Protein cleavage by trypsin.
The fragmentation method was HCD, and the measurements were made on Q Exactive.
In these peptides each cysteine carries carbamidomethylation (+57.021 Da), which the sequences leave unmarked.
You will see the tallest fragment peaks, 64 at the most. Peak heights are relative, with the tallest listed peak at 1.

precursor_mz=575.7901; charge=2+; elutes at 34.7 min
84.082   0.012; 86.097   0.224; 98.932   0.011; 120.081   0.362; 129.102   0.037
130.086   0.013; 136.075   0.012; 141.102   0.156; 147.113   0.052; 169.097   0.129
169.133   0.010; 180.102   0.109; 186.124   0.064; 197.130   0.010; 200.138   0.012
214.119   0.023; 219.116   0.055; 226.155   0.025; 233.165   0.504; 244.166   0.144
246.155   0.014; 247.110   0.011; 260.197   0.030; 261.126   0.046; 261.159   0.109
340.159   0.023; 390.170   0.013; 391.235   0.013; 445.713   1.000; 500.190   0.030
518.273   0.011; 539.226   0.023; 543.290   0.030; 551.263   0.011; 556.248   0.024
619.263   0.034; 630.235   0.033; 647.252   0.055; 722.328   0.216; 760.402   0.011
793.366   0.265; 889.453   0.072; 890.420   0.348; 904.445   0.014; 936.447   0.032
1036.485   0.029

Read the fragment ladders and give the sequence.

Precursor neutral mass is 1149.566 Da (m/z 575.7901, charge state 2+).

Reading from the C-terminal end, the y series starts at water plus a proton (19.018):
y1 147.113: +128.095 = K
y2 244.166: +97.053 = P
y3 391.235: +147.069 = F
y4 551.263: +160.028 = C(+57.02)
y6 722.328: +171.065 = a gap that could be G + N
y7 793.366: +71.038 = A
y8 890.420: +97.054 = P
Last y ion to whole peptide (MH+): 260.15 = a gap that could be F + L/I

Result: (260.15 Da)PA(171.065 Da)CFPK, incomplete where a mass is shown.

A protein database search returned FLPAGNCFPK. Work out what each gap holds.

260.15: FL, 260.152 by calculation
171.065: GN, 171.064 by calculation
Whole peptide: calculated 1149.564 Da, measured 1149.566.

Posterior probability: 0.99
Labelled peaks:
147.113: y(1)
244.166: y(2)
391.235: y(3)
551.263: y(4)
722.328: y(6)
793.366: y(7)
890.420: y(8)
445.713: y(8)²⁺
261.159: b(2)
129.102: y(1)-H2O
130.086: y(1)-NH3
226.155: y(2)-H2O
233.165: a(2)
141.102: internal PA-CO
169.097: internal PA
340.159: internal PAGN
500.190: internal PAGNC
84.082: imm. K-NH3
86.097: imm. L/I
120.081: imm. F